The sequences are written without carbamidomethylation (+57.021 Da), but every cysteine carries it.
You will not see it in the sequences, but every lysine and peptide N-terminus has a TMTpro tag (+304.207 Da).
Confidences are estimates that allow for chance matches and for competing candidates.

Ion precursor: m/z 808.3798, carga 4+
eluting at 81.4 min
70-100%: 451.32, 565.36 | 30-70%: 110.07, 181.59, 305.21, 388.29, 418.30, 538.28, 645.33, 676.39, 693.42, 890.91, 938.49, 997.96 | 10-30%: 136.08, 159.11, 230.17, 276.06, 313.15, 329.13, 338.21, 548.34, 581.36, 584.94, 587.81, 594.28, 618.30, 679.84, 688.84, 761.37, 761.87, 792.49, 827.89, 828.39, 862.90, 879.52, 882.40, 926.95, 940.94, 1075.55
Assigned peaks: y1 +K = 451.32, y2 +N = 565.36, y3 +Q = 693.42, y4 +V = 792.49, y5 +S = 879.52, b1 +L = 418.30, b2 +Y = 581.36, b5 +NNE = 938.49, b6 +H = 1075.55, b6++ = 538.28, b7++ +V = 587.81, b8++ +D = 645.33, b9++ +S = 688.84, b11++ +YD = 827.89, y2-NH3 = 548.34, y3-NH3 = 676.39, b9-H2O++ = 679.84, b10-H2O++ = 761.37, b13-H3PO4++ = 890.91, b15-H3PO4++ = 997.96, int(DC) = 276.06, Imm-H = 110.07, Imm-Y = 136.08, intact tag = 305.21, b10-H2O++ iso1 = 761.87, b11++ iso1 = 828.39
Interpretation: LYNNEHVDSYDS[+79.9663]GVDCVSVQNK (likely, 70%); or LYNNEHVDS[+79.9663]YDSGVDCVSVQNK (long shot, 30%)
Positional isomers that this scan does not fully resolve.
Measured neutral mass: 3229.490 Da

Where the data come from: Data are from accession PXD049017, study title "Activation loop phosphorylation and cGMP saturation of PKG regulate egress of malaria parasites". Sample from Plasmodium falciparum 3D7. Experimental condition: strain: 3D7; material: schizonts; treatment: compound 2 for 2 h then washout for 15 min; extract: phosphopeptides (SMOAC TiO2 and Fe-NTA), high pH reversed-phase fraction; tmt mix: PKG-GFP control, pkg T695A and pkg T695E lines (rapamycin treated), 3 biological x 2 technical replicates; fraction: 4. Enzyme: trypsin. Mass spectrometer Orbitrap Eclipse, fragmentation HCD.